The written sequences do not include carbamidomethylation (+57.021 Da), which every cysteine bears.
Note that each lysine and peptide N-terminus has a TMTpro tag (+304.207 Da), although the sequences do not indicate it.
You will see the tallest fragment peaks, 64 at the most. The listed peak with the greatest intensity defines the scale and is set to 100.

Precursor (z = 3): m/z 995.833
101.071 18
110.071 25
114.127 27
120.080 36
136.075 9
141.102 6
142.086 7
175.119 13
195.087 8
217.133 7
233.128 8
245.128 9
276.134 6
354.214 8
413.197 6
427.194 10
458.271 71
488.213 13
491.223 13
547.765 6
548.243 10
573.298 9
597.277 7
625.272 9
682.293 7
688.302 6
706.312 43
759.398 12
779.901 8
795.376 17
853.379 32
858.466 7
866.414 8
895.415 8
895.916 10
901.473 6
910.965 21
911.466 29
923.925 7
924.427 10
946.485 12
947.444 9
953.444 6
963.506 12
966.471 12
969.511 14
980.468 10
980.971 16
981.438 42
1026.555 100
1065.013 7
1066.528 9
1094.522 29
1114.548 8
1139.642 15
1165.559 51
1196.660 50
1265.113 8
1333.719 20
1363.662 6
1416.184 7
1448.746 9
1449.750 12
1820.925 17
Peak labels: 101.071 Q immonium, 110.071 H immonium, 120.080 F immonium, 136.075 Y immonium, 175.119 y1+, 195.087 internal HG, 217.133 internal PF-CO, 245.128 internal PF, 276.134 internal FQ, 354.214 y3-NH3+, 458.271 y4+, 488.213 internal PFQD, 548.243 b1+, 573.298 y5+, 625.272 internal PFQDH, 682.293 internal PFQDHG, 688.302 b3-H2O+, 706.312 b3+, 759.398 y7+, 779.901 y15-H2O++, 853.379 b4+, 858.466 y8+, 895.415 b12++, 895.916 b12++ isotope, 910.965 y17++, 911.466 y17++ isotope, 923.925 b13++, 924.427 b13++ isotope, 946.485 y18++, 953.444 a5+, 980.468 b14++, 980.971 b14++ isotope, 981.438 b5+, 1026.555 y10+, 1066.528 a6+, 1094.522 b6+, 1139.642 y11+, 1165.559 b7+, 1196.660 y12+, 1333.719 y13+, 1448.746 y14+, 1449.750 y14+ isotope, 1820.925 y17+
Rank 1: Y(+79.97)SAFQLAPFQDHGLPAVSVDSPVR
P(correct): 99%
PTMs: phosphorylation on Y1; Chemical formula: C127[13C]7H203N32[15N]2O41P; Explained intensity: 80%; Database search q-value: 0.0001; From protein: USP6 N-terminal-like protein (USP6NL, Q92738); Observed mass: 2984.477 Da

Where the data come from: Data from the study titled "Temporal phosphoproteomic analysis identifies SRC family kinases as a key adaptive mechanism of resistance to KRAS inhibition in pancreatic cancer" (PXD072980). Organism: Homo sapiens. Protease for the digest: trypsin. Note that the data were acquired on Orbitrap Exploris 480 with HCD fragmentation.